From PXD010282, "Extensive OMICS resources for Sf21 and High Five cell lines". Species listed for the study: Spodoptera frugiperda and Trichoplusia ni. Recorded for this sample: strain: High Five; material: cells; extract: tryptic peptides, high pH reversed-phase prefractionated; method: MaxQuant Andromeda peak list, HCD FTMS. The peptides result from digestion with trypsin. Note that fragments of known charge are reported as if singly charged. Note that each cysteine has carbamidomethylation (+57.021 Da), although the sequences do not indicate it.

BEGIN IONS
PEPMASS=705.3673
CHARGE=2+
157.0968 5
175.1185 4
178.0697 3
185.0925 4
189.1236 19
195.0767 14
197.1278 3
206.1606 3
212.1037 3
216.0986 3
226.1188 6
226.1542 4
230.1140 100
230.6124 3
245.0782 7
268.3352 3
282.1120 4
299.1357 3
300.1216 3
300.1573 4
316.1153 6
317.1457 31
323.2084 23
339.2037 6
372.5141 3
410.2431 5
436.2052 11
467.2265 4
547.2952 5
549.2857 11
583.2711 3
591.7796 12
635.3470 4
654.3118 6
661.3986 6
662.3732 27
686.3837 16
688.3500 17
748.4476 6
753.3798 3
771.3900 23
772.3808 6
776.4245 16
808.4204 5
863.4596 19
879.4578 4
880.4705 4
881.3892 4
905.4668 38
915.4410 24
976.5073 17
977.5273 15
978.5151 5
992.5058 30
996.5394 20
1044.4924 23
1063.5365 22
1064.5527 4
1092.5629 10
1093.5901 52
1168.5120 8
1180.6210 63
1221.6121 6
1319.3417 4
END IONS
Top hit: TQSPPKPQIDEAV
P(correct): 0.99
Modifications: none
Error: +0.2 ppm
Share of listed intensity explained: 51%
Backbone bonds with an ion: 6 of 12
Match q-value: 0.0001
Taxon: Trichoplusia ni
Observed mass: 1408.720 Da
Order not fixed by the main ion series: T1-Q2, P5-K6, P7-D10, A12-V13
Identified fragments: 189.12 -> y2 | 771.39 -> y7 | 996.54 -> y9 | 1093.59 -> y10 | 547.30 -> y10(2+) | 1180.62 -> y11 | 230.11 -> b2 | 317.15 -> b3 | 1092.56 -> b10 | 1221.61 -> b11 | 300.16 -> y3-18 | 753.38 -> y7-18 | 212.10 -> b2-18 | 299.14 -> b3-18 | 300.12 -> b3-17 | 157.10 -> internal SP-28 | 185.09 -> internal SP | 216.10 -> internal QS | 226.12 -> internal PQ | 226.15 -> internal PK | 245.08 -> internal DE | 316.12 -> internal DEA | 323.21 -> internal PPK | 339.20 -> internal PQI | 410.24 -> internal SPPK | 583.27 -> internal PQIDE | 654.31 -> internal PQIDEA